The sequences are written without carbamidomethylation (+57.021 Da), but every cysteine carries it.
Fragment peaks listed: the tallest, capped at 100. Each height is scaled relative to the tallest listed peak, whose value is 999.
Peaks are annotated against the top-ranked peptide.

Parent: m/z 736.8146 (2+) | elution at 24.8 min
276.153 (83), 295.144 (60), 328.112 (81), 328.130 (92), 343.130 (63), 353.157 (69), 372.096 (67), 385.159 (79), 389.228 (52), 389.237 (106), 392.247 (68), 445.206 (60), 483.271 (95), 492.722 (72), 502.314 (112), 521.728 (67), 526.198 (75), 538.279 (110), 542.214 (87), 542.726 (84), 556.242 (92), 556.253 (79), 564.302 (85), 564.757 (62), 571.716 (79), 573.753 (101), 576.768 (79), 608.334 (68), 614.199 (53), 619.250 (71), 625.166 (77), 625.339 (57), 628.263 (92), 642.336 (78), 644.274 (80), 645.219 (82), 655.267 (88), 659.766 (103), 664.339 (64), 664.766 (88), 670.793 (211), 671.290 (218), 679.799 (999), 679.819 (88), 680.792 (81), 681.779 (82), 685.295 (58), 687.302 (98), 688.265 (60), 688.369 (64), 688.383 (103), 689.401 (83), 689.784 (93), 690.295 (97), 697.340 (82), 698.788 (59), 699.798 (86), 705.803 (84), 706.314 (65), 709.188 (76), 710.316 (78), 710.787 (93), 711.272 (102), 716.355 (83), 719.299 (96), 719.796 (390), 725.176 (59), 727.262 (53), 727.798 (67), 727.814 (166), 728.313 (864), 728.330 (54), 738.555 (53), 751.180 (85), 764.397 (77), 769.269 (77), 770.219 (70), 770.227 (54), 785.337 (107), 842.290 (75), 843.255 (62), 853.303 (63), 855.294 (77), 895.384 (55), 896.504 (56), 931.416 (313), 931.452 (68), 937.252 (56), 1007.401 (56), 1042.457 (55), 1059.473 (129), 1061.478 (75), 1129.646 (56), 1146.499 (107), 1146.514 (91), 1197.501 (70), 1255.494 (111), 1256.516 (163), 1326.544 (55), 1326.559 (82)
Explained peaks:
- 276.153: y2
- 389.237: y3
- 502.314: y4
- 688.383: y6
- 931.416: y7
- 1059.473: y8
- 1146.514: y9
- 573.753: y9²⁺
- 679.799: y11²⁺
- 542.214: b5
- 1197.501: b10
- 1326.544: b11
- 1042.457: y8-NH3
- 521.728: y8-NH3²⁺
- 564.757: y9-H2O²⁺
- 670.793: y11-H2O²⁺
- 671.290: y11-NH3²⁺
- 727.814: p-H2O²⁺
- 728.313: p-NH3²⁺
Sequence: NPDSQY[+79.9663]GELIEK (confidence 99%)
Modifications: phosphorylation on Y6; Formula: C60H94N15O26P; Calculated mass: 1471.6232 Da; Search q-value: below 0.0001; Species: Homo sapiens; Observed mass: 1471.615 Da

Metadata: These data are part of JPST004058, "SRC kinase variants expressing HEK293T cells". Sample species: Homo sapiens. Experimental condition: strain: HEK293T; material: cell lysate; extract: TiO2 phosphopeptide enrichment. The proteins underwent trypsin digestion.